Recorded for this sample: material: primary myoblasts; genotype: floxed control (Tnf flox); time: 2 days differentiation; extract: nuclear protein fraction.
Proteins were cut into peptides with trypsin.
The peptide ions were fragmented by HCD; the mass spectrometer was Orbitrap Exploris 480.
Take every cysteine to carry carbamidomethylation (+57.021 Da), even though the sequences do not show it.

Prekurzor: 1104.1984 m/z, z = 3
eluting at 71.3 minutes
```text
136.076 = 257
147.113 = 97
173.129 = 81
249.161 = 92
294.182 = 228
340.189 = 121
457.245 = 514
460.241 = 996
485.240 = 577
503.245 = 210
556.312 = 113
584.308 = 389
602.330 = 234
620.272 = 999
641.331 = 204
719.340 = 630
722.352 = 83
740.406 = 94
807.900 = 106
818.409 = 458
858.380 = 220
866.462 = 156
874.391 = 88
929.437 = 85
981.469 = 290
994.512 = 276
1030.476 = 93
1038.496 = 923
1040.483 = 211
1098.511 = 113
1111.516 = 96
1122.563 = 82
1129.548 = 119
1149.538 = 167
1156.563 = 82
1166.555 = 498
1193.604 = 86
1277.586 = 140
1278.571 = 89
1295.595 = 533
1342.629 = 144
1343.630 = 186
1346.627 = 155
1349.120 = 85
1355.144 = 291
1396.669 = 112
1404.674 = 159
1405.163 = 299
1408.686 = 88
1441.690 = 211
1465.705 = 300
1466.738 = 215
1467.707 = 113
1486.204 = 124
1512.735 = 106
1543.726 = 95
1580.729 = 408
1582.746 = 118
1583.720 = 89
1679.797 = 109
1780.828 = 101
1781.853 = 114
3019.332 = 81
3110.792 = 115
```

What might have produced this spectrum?
EPLYVGVDDDKEVATVDGLEQGYVVCPSEK - 0.99

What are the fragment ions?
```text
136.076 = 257 immonium Y
147.113 = 97 y1
173.129 = 81 ?
249.161 = 92 ?
294.182 = 228 ?
340.189 = 121 b3
457.245 = 514 ?
460.241 = 996 y4
485.240 = 577 b4-H2O
503.245 = 210 b4
556.312 = 113 ?
584.308 = 389 b5-H2O
602.330 = 234 ?
620.272 = 999 y5
641.331 = 204 b6-H2O
719.340 = 630 y6
722.352 = 83 ?
740.406 = 94 b7-H2O
807.900 = 106 ?
818.409 = 458 y7
858.380 = 220 ?
866.462 = 156 ?
874.391 = 88 ?
929.437 = 85 ?
981.469 = 290 y8
994.512 = 276 ?
1030.476 = 93 ?
1038.496 = 923 y9
1040.483 = 211 ?
1098.511 = 113 precursor-NH3³⁺
1111.516 = 96 ?
1122.563 = 82 ?
1129.548 = 119 ?
1149.538 = 167 y10-NH3
1156.563 = 82 b22-H2O²⁺
1166.555 = 498 y10
1193.604 = 86 ?
1277.586 = 140 y11-H2O
1278.571 = 89 y11-NH3
1295.595 = 533 y11
1342.629 = 144 b12-H2O
1343.630 = 186 b12-H2O isotope
1346.627 = 155 y25-NH3²⁺
1349.120 = 85 ?
1355.144 = 291 y25²⁺
1396.669 = 112 ?
1404.674 = 159 y26²⁺
1405.163 = 299 ?
1408.686 = 88 y12
1441.690 = 211 b13-H2O
1465.705 = 300 y13
1466.738 = 215 ?
1467.707 = 113 ?
1486.204 = 124 y27²⁺
1512.735 = 106 b14-H2O
1543.726 = 95 ?
1580.729 = 408 y14
1582.746 = 118 b29²⁺
1583.720 = 89 ?
1679.797 = 109 y15
1780.828 = 101 y16
1781.853 = 114 ?
3019.332 = 81 ?
3110.792 = 115 ?
```